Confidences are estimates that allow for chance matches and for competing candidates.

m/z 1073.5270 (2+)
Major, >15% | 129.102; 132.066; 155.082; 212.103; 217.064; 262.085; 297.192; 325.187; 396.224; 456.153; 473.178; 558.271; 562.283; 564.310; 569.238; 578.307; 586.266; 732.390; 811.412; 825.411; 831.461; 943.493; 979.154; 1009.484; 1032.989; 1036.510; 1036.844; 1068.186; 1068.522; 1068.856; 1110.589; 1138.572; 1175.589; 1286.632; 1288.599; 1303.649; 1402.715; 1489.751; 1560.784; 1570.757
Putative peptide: M[Oxidation]NPNIASVQTNEVGLKQADT, 99%
Calculated monoisotopic mass: 2145.0372 Da
Mass error: +1.0 ppm
Explained intensity: 44%
Protein match: Carbamoyl-phosphate synthase [ammonia], mitochondrial (CPS1, P31327)
Location: 462-481
Organism: Homo sapiens
Neutral mass: 2145.039 Da
Matched peaks:
562.283 → y5
732.390 → y7
831.461 → y8
1175.589 → y11
1303.649 → y12
1402.715 → y13
1489.751 → y14
1560.784 → y15
262.085 → b2
473.178 → b4
586.266 → b5
1286.632 → y12-NH3
456.153 → b4-NH3
569.238 → b5-NH3
558.271 → a5
325.187 → int PNI
396.224 → int PNIA

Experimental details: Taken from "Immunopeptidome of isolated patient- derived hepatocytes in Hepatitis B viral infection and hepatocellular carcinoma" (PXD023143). The sample was prepared from Homo sapiens. Experimental condition: extract: HLA-I bound peptides (immunoprecipitation). No protease step here; the peptides were measured undigested. Which instrument and fragmentation? Orbitrap Fusion Lumos and HCD.